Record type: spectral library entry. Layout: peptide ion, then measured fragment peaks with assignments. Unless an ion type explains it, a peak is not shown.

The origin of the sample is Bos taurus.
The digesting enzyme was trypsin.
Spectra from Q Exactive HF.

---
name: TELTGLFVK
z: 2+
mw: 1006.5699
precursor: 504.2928
mz: [203.102, 231.097, 86.097, 777.485, 74.061, 664.402, 147.113, 120.081, 563.354, 246.181, 272.160, 393.249, 84.045, 129.102, 102.055, 419.228, 215.139, 72.081, 318.181, 213.087, 326.171, 385.243, 344.181, 254.149, 759.477, 506.333, 906.524, 228.170, 332.705]
intensity: [100, 76, 34, 31, 27, 22, 14, 13, 12, 12, 12, 11, 8, 8, 7, 7, 7, 6, 5, 4, 3, 3, 3, 3, 2, 2, 2, 2, 1]
assignment: ["a2", "b2", "imm(L/I)", "y7", "a1", "y6", "y1", "imm(F)", "y5", "y2", "int LTG", "y3", "imm(E-H2O)", "y1-H2O", "imm(E)", "int TGLF", "int LT", "imm(V)", "int GLF", "b2-H2O", "b3-H2O", "int LTGL", "b3", "int LTG-H2O", "y7-H2O", "y4", "y8", "y2-H2O", "y6^2"]
Confidence: 99%

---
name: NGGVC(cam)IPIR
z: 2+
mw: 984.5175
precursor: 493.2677
mz: [86.097, 72.081, 658.369, 172.071, 385.255, 229.093, 70.066, 175.119, 144.077, 498.339, 814.458, 757.432, 368.228, 246.127, 328.161, 300.166, 871.479, 274.121, 311.134, 288.201]
intensity: [100, 57, 38, 35, 34, 32, 18, 17, 11, 10, 8, 7, 6, 5, 3, 3, 3, 2, 2, 2]
assignment: ["imm(L/I)", "imm(V)", "y5", "b2", "y3", "b3", "imm(P)", "y1", "a2", "y4", "y7", "y6", "y3-NH3", "int C(cam)I-CO", "b4", "a4", "y8", "int C(cam)I", "b4-NH3", "y2"]
Confidence: 99%